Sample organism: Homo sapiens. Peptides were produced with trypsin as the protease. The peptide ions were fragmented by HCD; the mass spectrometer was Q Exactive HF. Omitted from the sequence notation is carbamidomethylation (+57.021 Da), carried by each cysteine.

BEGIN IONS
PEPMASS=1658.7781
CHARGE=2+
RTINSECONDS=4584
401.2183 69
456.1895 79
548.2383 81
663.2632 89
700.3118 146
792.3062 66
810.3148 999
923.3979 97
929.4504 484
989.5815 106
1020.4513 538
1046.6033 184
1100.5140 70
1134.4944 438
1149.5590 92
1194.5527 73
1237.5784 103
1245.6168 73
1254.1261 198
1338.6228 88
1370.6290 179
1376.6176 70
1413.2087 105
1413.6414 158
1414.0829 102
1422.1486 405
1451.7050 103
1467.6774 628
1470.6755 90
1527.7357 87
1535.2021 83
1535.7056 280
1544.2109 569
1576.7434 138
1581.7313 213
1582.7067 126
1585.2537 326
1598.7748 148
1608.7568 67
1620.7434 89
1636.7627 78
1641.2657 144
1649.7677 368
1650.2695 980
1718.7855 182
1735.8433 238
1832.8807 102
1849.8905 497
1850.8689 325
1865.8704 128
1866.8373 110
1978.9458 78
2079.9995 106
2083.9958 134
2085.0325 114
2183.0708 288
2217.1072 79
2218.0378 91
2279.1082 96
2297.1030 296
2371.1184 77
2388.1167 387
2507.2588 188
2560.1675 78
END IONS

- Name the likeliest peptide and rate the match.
  TKPFPWGDGNHTLFHNPHVNPLPTGYEDE
Estimated probability: 99%

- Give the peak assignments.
  y(7) = 810.3148, y(8) = 923.3979, y(9) = 1020.4513, y(10) = 1134.4944, y(12) = 1370.6290, y(13) = 1467.6774, y(14) = 1581.7313, y(15) = 1718.7855, y(16) = 1865.8704, y(17) = 1978.9458, y(18) = 2079.9995, y(21) = 2388.1167, y(21)^2 = 1194.5527, y(23) = 2560.1675, y(25)^2 = 1422.1486, y(27)^2 = 1544.2109, b(8) = 929.4504, b(10) = 1100.5140, b(11) = 1237.5784, b(12) = 1338.6228, b(13) = 1451.7050, b(14) = 1598.7748, b(15) = 1735.8433, b(16) = 1849.8905, b(18) = 2083.9958, b(19) = 2183.0708, b(20) = 2297.1030, b(22) = 2507.2588, b(22)^2 = 1254.1261, b(27)^2 = 1527.7357, b(28)^2 = 1585.2537, y(7)-H2O = 792.3062, y(21)-NH3 = 2371.1184, y(25)-NH3^2 = 1413.6414, y(27)-H2O^2 = 1535.2021, y(27)-NH3^2 = 1535.7056, b(16)-NH3 = 1832.8807, b(20)-H2O = 2279.1082, b(22)-NH3^2 = 1245.6168, b(28)-NH3^2 = 1576.7434, precursor-H2O^2 = 1649.7677, precursor-NH3^2 = 1650.2695, internal PWGD = 456.1895, internal PTGYE = 548.2383, internal PTGYED = 663.2632, internal PFPWGD = 700.3118

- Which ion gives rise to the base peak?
  Assignment for m/z 810.3148: y(7), i.e. the last 7 residues (PTGYEDE), charge 1+.

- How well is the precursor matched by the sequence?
  Since the calculated m/z is 1658.7760, the error works out to +1.3 ppm.